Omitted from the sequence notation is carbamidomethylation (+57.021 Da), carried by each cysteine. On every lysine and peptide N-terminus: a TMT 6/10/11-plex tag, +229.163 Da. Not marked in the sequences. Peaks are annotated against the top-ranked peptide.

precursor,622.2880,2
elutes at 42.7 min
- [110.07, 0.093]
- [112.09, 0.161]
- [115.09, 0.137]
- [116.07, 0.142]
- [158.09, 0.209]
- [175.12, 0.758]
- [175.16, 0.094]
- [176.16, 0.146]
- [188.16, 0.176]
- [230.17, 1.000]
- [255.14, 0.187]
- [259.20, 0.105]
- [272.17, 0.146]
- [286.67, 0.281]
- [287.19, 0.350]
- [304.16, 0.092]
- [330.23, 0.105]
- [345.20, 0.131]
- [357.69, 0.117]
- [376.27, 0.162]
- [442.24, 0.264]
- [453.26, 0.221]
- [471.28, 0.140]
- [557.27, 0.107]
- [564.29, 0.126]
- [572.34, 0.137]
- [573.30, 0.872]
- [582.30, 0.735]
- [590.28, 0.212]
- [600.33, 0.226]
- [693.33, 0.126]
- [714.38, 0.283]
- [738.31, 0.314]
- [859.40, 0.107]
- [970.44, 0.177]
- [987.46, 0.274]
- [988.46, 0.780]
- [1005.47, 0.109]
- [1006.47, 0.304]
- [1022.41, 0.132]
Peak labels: imm(R-NH3) 112.09 | y1-NH3 158.09 | y1 175.12 | whole tag 230.17 | a1 259.20 | b1 287.19 | y2 304.16 | b3-H3PO4 453.26 | parent-H3PO4²⁺ 573.30 | b4-H3PO4 600.33 | y5 693.33 | b5-H3PO4 714.38 | y7-H3PO4 859.40
Best hit: GPS[Phospho]FNQER [confident, 99%]
Calculated monoisotopic mass: 1242.5597 Da
Precursor error: +1.4 ppm
Matched intensity: 44%
Bonds covered: 4 of 7
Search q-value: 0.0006
Protein: Protein PRRC2C (PRRC2C, Q9Y520)
Position in protein: 393-400
Protein's organism: Homo sapiens
Observed mass: 1242.561 Da
Order not fixed by the main ion series: P2-S3, F4-Q6

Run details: Sample from Homo sapiens. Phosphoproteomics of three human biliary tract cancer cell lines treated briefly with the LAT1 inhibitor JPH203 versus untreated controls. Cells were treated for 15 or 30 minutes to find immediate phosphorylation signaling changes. The digesting enzyme was trypsin. Instrument | Q Exactive.